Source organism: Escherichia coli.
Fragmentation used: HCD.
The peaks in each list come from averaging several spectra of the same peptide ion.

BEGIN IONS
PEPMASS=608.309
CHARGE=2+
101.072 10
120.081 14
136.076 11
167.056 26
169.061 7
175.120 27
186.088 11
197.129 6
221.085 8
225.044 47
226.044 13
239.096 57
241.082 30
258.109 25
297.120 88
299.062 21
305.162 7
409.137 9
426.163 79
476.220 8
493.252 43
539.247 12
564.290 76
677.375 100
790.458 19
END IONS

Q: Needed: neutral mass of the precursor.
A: The calculation (m/z − 1.00728) × 2 returns 1214.603 Da.

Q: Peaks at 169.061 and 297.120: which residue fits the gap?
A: Between the peaks lies a gap of 128.059, matching glutamine (Q), for which the residue mass is 128.059.

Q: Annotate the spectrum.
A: y6 677.375, b3 297.120, b4 426.163, y5 564.290, y4 493.252, y1 175.120, QE internal 258.109, y7 790.458, imm(F) 120.081, b5 539.247, GQ internal 186.088, imm(Q) 101.072, b4-NH3 409.137, y2-NH3 305.162, b2 169.061

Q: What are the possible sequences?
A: {"Q[-17.0265]GQEIIAGNFR": "99%"}

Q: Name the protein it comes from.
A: Glutamine transport system permease protein GlnP (glnP, P0AEQ6), residues 176 to 186.